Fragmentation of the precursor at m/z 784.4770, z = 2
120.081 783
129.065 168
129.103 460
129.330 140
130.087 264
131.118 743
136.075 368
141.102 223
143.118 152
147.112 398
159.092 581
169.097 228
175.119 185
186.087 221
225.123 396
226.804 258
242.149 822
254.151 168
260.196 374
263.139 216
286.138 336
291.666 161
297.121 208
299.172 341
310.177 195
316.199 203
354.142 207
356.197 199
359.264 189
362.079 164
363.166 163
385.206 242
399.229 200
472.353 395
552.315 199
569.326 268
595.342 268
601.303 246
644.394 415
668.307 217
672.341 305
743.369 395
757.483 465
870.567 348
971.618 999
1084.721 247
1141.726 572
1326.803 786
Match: LQGQGITILGDLVLK (50%); or IQGQGITILGDLVLK (50%)
Leucine and isoleucine cannot be told apart here.
Observed mass: 1566.939 Da
Fragment matches (best match): {"y1": 147.112, "y2": 260.196, "y3": 359.264, "y4": 472.353, "y6": 644.394, "y7": 757.483, "y8": 870.567, "y9": 971.618, "y11": 1141.726, "y13": 1326.803, "b2": 242.149, "b3": 299.172, "y1-H2O": 129.103, "y1-NH3": 130.087, "b2-NH3": 225.123, "internal-QG": 186.087, "internal-LGD": 286.138, "internal-GDLV": 385.206}

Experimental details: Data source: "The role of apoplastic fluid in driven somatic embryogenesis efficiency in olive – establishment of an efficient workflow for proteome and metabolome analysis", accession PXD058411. Source species: Olea europaea subsp. europaea. Protease for the digest: trypsin. The peptides were measured on Orbitrap Exploris 240.